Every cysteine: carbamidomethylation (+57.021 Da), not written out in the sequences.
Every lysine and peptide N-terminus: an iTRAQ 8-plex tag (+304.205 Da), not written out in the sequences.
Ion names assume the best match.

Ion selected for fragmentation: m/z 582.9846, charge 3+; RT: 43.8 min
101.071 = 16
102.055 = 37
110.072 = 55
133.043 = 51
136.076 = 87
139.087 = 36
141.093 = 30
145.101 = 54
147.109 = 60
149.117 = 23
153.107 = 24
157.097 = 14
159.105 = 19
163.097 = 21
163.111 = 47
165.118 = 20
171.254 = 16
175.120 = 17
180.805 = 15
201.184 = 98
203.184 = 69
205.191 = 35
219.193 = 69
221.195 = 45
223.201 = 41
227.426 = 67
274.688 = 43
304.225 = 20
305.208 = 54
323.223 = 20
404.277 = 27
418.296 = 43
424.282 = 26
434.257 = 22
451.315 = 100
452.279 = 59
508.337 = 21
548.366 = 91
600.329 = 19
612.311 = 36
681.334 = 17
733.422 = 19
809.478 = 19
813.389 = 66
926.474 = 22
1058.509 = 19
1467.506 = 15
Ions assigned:
| m/z | ion |
|---|---|
| 451.315 | y1 |
| 548.366 | y2 |
| 274.688 | y2(2+) |
| 452.279 | b1 |
| 612.311 | b2 |
| 813.389 | b4 |
| 926.474 | b5 |
| 681.334 | b3-H2O |
| 424.282 | a1 |
| 133.043 | imm. C(cam) |
Interpretation: FCSNLCLPK
Confidence: 0.99
Elemental formula: C63[13C]14H127N19[15N]2O20S2; Calculated monoisotopic mass: 1745.9418 Da; Error: -5.6 ppm; Explained intensity: 28%; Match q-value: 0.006; Species: Capra hircus; Measured neutral mass: 1745.932 Da

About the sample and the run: Source organism: Capra hircus. Recorded for this sample: strain: Anhui white goat; material: ovary; itraq mix: prepubertal and pubertal ovaries. The proteins were cleaved with trypsin. For these measurements the instrument was Q Exactive HF.